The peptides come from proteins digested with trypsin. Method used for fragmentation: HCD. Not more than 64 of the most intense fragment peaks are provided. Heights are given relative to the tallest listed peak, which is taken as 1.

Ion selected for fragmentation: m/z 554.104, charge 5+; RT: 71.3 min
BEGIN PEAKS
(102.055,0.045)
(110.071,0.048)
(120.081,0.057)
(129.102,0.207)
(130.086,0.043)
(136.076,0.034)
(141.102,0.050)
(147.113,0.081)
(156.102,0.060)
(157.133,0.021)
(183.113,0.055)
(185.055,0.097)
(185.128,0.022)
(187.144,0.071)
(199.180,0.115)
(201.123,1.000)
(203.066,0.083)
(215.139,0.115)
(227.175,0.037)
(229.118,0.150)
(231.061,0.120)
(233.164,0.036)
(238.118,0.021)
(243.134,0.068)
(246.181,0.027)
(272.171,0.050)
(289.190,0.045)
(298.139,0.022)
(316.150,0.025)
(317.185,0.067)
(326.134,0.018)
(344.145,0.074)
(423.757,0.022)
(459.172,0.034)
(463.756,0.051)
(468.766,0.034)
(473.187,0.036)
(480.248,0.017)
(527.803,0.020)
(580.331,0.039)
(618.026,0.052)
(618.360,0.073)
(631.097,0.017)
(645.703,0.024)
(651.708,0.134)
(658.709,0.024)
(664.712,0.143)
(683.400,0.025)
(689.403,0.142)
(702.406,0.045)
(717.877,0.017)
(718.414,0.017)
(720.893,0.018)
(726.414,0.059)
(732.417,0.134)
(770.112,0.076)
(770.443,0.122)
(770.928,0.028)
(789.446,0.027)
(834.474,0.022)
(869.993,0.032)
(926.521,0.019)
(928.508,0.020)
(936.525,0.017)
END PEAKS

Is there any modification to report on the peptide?
Modifications to report: none.

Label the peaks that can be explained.
147.11 [y1 +K], 246.18 [y2 +V], 718.41 [y6], 789.45 [y7 +A], 463.76 [y8++ +H], 527.80 [y9++ +K], 720.89 [y12++ +EKE], 834.47 [y14++ +KV], 869.99 [y15++ +A], 580.33 [y15+++], 618.03 [y16+++ +L], 651.71 [y17+++ +T], 689.40 [y18+++ +L], 732.42 [y19+++ +E], 770.11 [y20+++ +L], 229.12 [b2 +DI], 344.15 [b3 +D], 459.17 [b4 +D], 129.10 [y1-H2O], 130.09 [y1-NH3], 326.13 [b3-H2O], 201.12 [a2], 316.15 [a3], 157.13 [internal LA-CO], 185.13 [internal LA], 187.14 [internal LT-CO], 203.07 [internal DD-CO], 215.14 [internal LT], 231.06 [internal DD], 243.13 [internal LE], 473.19 [internal DDLE], 102.06 [imm E], 110.07 [imm H], 618.36 [y16+++ M+1], 770.44 [y20+++ M+1]

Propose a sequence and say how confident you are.
DIDDLELTLAKVEKEKHATENKVK, probability 0.99